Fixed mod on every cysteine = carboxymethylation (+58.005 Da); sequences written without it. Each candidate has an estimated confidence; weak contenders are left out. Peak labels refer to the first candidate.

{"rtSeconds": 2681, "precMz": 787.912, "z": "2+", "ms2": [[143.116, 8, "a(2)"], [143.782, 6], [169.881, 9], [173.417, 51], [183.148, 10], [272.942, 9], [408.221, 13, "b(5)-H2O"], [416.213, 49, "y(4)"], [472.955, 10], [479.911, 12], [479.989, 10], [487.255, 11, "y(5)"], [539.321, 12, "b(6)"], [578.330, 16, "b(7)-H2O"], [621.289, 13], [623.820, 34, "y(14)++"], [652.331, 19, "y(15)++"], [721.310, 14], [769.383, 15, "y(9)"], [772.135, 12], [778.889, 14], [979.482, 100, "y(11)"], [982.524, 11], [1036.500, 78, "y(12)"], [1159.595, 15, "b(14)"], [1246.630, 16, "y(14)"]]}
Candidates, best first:
* GLTGPIGPP(ox)GPAGAPGDK | doubtful
Observed mass: 1573.809 Da

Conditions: The sample was prepared from Homo sapiens. Conditions of this sample: strain: adipose-derived mesenchymal stromal cells; material: conditioned medium; treatment: none (resting); extract: proteins retained on 3 kDa filter. Cleavage enzyme: trypsin. Acquisition was done on Orbitrap Fusion.